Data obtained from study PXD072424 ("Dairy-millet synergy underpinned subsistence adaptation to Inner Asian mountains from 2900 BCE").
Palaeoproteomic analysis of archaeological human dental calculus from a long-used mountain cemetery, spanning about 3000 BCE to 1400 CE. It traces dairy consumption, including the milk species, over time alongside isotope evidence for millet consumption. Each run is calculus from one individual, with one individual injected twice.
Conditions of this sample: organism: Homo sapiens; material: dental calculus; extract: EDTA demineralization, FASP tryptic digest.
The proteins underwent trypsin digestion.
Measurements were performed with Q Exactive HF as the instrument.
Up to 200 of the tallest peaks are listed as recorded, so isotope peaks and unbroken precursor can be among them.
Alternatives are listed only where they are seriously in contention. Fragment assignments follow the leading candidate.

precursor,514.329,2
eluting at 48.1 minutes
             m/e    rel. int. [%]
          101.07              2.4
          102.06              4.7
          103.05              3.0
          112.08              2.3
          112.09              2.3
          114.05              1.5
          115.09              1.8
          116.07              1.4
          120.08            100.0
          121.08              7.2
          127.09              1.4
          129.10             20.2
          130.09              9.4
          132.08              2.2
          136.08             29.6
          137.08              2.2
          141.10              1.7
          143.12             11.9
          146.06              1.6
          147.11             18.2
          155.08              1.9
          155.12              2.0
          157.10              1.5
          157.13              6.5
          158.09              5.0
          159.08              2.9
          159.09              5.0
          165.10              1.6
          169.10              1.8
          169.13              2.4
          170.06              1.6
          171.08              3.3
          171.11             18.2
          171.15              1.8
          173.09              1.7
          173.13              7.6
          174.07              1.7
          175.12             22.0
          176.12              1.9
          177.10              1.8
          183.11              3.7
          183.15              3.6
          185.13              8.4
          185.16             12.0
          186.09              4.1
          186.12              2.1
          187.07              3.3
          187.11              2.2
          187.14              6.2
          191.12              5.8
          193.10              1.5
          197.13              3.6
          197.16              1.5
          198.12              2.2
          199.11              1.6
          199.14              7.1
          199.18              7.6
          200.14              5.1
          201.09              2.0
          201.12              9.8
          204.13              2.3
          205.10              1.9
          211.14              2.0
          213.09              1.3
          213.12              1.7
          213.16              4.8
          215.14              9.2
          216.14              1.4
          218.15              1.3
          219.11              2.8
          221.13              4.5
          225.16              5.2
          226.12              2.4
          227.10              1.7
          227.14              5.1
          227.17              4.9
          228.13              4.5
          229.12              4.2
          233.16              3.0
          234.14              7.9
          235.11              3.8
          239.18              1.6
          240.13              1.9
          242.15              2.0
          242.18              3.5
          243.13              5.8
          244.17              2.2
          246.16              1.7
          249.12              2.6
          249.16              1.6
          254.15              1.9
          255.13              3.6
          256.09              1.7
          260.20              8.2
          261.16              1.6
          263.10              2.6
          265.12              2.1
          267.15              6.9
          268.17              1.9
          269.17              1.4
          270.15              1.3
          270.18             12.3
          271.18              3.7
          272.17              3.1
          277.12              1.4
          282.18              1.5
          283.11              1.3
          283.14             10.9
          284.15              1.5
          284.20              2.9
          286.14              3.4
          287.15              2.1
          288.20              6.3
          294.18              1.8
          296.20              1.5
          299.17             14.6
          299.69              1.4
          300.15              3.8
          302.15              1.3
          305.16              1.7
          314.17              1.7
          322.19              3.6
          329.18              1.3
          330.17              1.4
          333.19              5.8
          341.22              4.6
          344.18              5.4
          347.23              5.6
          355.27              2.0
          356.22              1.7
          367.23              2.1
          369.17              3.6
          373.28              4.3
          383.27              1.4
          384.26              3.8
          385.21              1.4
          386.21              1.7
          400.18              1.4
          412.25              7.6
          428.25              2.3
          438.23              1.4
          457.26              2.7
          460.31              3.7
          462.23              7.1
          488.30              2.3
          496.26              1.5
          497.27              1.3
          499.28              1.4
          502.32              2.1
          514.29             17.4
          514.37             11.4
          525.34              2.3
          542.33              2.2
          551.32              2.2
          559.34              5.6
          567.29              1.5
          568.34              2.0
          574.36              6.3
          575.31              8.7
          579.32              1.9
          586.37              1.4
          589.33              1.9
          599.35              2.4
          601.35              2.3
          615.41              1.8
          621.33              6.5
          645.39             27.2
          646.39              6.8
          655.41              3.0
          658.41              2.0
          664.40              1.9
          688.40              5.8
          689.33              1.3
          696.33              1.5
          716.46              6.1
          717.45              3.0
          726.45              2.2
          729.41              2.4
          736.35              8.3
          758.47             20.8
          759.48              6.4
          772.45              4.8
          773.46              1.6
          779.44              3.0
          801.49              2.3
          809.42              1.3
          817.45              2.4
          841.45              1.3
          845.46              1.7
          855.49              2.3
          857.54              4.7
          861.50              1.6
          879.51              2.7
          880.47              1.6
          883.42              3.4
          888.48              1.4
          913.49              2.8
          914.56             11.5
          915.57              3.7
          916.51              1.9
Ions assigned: y1 +K at 147.11, y2 +S at 234.14, y3 +L at 347.23, y4 +L at 460.31, y5 +N at 574.36, y6 +A at 645.39, y7 +I at 758.47, y8 +V at 857.54, y9 +G at 914.56, b2 +LG at 171.11, b3 +V at 270.18, b4 +I at 383.27, b6 +AN at 568.34, y1-H2O at 129.10, y1-NH3 at 130.09, b6-NH3 at 551.32, b7-NH3 at 664.40, a2 at 143.12, a3 at 242.18, a4 at 355.27, internal VIA at 284.20, internal IAN at 299.17, internal NLL at 341.22, internal IANL at 412.25, internal NLLS at 428.25, y6 M+1 at 646.39, y7 M+1 at 759.48, y9 M+1 at 915.57
Sequence: LGVIANLLSK [0.99]
Modifications: none
Chemical formula: C47H86N12O13
Theoretical neutral mass: 1026.6437 Da
Matched intensity: 26%
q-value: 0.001
Neutral mass: 1026.643 Da